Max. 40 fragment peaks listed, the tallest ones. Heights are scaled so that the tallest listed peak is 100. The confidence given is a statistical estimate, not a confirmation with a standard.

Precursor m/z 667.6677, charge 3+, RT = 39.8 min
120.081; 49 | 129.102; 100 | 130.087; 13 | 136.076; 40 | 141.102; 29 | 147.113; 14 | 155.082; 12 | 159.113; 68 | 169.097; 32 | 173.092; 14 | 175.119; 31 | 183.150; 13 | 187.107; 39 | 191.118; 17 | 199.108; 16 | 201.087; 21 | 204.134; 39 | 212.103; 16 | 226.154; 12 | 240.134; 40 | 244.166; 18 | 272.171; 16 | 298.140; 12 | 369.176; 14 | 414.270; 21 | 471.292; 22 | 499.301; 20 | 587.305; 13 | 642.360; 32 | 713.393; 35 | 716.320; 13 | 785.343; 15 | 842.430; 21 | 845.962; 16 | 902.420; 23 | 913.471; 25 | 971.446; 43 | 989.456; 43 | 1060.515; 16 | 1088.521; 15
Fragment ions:
129.10 → y1-H2O
130.09 → y1-NH3
147.11 → y1
155.08 → GP internal
159.11 → y3 2+
169.10 → b2-H2O
173.09 → AE-CO internal
187.11 → b2
201.09 → AE internal
204.13 → y2
414.27 → y4
471.29 → y5
642.36 → y7
713.39 → y8
842.43 → y9
902.42 → b8
913.47 → y10
971.45 → b9-H2O
989.46 → b9
1088.52 → b10
Best match: SVVSRDEESVAEAGNGPIGK (prob. 0.99)
Calculated monoisotopic mass: 1999.9811 Da
Matched intensity: 60%
Cleavages seen: 12 of 19
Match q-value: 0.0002
Order not fixed by the main ion series: S1-V2, V3-E8, G14-N15

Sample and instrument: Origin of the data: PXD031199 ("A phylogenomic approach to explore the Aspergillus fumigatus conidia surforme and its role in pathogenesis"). Recorded for this sample: material: conidial surface peptides (trypsin shaving); medium: potato dextrose agar. For digestion, trypsin was used. Measurements were performed with Q Exactive HF as the instrument.